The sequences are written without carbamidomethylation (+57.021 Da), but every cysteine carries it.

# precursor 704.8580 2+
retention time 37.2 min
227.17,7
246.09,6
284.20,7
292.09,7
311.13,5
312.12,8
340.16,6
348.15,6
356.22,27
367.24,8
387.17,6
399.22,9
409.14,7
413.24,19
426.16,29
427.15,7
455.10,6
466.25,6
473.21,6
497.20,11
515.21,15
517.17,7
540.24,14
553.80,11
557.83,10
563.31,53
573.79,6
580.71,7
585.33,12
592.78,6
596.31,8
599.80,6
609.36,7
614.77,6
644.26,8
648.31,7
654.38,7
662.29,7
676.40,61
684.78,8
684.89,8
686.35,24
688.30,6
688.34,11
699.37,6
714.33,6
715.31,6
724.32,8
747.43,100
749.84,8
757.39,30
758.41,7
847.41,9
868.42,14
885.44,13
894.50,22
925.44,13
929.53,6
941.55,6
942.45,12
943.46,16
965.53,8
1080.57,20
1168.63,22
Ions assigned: y5 563.31, y6 +I 676.40, y7 +A 747.43, y8 +F 894.50, y9 +A 965.53, y10 +D 1080.57, b5 515.21, y11-NH3++ 596.31, b3-H2O 311.13, b3-NH3 312.12, b4-H2O 426.16, b4-NH3 427.15, b5-H2O 497.20, b6-H2O 644.26, b7-H2O 715.31
Suggested sequence: EAQDAFAISSLTR
Confidence in the match: 99%
Mods: none
Molecular formula: C60H97N17O22
Precursor error: +1.4 ppm
Explained intensity: 43%
Species: Brucella abortus
Observed mass: 1407.701 Da

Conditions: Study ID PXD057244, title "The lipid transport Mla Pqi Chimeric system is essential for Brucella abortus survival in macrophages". Sample species: Brucella abortus. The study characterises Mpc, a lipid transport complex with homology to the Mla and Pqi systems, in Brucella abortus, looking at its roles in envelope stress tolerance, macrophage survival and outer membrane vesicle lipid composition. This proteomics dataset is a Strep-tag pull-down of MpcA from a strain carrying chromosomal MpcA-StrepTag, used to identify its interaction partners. Recorded for this sample: material: cell lysate; extract: Strep-tag affinity pull-down of MpcA (MagStrep XT beads). The protease used was trypsin. MS instrument: timsTOF Pro.